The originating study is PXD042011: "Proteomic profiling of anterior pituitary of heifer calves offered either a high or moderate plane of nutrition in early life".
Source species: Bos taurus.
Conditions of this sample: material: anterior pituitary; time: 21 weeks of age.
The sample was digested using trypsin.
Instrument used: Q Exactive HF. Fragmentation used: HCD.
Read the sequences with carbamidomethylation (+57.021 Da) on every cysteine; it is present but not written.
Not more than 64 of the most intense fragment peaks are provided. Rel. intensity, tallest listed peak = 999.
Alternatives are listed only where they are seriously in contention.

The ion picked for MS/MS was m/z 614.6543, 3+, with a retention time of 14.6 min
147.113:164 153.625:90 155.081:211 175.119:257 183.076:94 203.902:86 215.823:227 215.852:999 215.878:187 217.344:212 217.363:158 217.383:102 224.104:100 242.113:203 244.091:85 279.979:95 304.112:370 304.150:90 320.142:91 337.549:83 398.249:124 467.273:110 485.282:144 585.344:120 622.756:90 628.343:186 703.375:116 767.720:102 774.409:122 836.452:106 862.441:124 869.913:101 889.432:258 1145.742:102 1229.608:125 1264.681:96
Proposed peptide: RAVASQPGSVDAAERAEK (highly likely)
PTMs: none | Formula: C75H128N26O28 | Theoretical neutral mass: 1840.9391 Da | Error: +1.0 ppm | Intensity explained: 25% | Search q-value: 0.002 | Protein: 4'-phosphopantetheine phosphatase (PANK4, F1MLD0) | Position in protein: 462-479 | Observed mass: 1840.941 Da | Order taken from the database: R1-A4, P7-V10, A13-E17
Annotation: 147.113 (y1+), 703.375 (y6+), 774.409 (y7+), 889.432 (y8+), 1229.608 (y12+), 398.249 (b4+), 485.282 (b5+), 467.273 (b5-H2O+), 224.104 (internal PGS-H2O), 242.113 (internal PGS)